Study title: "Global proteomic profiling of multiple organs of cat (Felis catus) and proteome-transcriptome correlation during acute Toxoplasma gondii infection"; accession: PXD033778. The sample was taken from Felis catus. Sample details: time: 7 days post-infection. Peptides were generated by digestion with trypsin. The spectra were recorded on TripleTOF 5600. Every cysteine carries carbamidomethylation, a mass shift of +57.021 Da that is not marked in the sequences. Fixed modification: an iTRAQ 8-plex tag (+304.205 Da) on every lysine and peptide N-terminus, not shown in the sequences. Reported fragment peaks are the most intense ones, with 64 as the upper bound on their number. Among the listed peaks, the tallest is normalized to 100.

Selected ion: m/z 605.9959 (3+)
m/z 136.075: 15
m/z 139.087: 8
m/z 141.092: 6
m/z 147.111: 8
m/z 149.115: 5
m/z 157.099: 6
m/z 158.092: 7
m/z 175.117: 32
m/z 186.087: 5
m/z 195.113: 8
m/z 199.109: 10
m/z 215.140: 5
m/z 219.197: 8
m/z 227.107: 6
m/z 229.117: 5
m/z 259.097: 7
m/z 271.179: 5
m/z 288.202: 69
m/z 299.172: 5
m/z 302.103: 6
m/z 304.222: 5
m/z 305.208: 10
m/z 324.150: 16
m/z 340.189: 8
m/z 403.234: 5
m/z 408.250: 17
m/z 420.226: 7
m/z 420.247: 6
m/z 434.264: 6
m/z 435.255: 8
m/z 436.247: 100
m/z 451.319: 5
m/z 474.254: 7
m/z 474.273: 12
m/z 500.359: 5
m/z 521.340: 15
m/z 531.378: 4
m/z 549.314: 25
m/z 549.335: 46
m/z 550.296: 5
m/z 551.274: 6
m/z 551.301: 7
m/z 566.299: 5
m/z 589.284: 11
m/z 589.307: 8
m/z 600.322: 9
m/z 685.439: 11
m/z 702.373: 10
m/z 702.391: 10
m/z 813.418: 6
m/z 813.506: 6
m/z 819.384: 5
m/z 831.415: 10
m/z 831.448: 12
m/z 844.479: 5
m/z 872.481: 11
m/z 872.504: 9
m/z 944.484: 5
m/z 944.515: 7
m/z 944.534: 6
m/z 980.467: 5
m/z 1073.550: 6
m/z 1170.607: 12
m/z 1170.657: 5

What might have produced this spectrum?
MLPPEIELDADLR
Estimated confidence: 0.99
Other contenders: n/a

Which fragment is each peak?
* 158.092 = y1-NH3
* 175.117 = y1
* 195.113 = internal PP
* 229.117 = internal LD
* 271.179 = y2-NH3
* 288.202 = y2
* 403.234 = y3
* 436.247 = b1
* 474.273 = y4
* 521.340 = a2
* 549.335 = b2
* 589.284 = y5
* 600.322 = prec-NH3+++
* 702.373 = y6
* 813.418 = y7-H2O
* 831.415 = y7
* 872.481 = b5
* 944.515 = y8
* 1073.550 = y9
* 1170.607 = y10